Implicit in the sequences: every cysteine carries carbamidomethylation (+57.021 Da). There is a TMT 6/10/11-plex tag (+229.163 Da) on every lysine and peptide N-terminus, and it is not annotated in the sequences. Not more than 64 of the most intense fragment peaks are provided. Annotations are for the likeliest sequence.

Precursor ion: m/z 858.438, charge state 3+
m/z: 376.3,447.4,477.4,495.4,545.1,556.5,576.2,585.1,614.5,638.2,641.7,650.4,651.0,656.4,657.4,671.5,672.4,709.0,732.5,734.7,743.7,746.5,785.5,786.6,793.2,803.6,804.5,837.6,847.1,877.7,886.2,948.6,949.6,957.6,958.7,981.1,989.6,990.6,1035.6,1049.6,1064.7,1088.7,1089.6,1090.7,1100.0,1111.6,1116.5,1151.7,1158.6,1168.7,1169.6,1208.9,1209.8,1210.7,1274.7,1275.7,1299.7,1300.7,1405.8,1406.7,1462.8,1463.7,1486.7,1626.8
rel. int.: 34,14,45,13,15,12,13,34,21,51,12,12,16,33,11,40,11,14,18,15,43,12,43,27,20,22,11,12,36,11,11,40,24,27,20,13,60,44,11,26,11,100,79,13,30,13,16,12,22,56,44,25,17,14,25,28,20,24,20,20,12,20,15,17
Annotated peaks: 376.3 (y_1 +K), 477.4 (y_2 +T), 614.5 (y_3 +H), 671.5 (y_4 +G), 785.5 (y_5 +N), 948.6 (y_6 +Y), 1111.6 (y_7 +Y), 556.5 (y_7^2), 1168.7 (y_8 +G), 1299.7 (y_9 +M), 650.4 (y_9^2), 743.7 (y_10^2 +W), 793.2 (y_11^2 +V), 1116.5 (y_18^2), 656.4 (b_5), 803.6 (b_6 +F), 989.6 (b_8 +GE), 495.4 (b_8^2), 1088.7 (b_9 +V), 545.1 (b_9^2), 1274.7 (b_10 +W), 638.2 (b_10^2), 1405.8 (b_11 +M), 1462.8 (b_12 +G), 1100.0 (b_18^2), 1151.7 (y_8-NH3), 886.2 (y_13^2 or b_14-H2O^2), 657.4 (b_5 iso1), 672.4 (y_4 iso1), 786.6 (y_5 iso1), 804.5 (b_6 iso1), 949.6 (y_6 iso1), 990.6 (b_8 iso1), 1089.6 (b_9 iso1), 1169.6 (y_8 iso1), 1406.7 (b_11 iso1)
ID: LGAGQFGEVWMGYYNGHTK - near certain, 99%
Modified residues: only the fixed ones | Formula: C113[13C]8H175N27[15N]2O31S | Calculated monoisotopic mass: 2572.2939 Da | Share of listed intensity explained: 68% | Bond coverage: 14 of 18 | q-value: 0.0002 | Protein match: Tyrosine-protein kinase Lck (LCK, P06239) | Location: 251-269 | Organism: Homo sapiens | Observed mass: 2572.292 Da

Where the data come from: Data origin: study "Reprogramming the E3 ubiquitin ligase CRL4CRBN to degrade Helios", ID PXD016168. Sample: Homo sapiens. Sample details: run type: fraction series; strain: Jurkat; material: cells; health: T-cell acute lymphoblastic leukemia cell line; time: 4 hours; tmt channels: vehicle (DMSO) x3, ALV1 1 µM, ALV2 1 µM; fraction: 24. Proteins were subjected to digestion with trypsin. Instrument: Orbitrap Fusion Lumos; fragmentation: CID. Expect fragment mass errors of up to 0.5 m/z.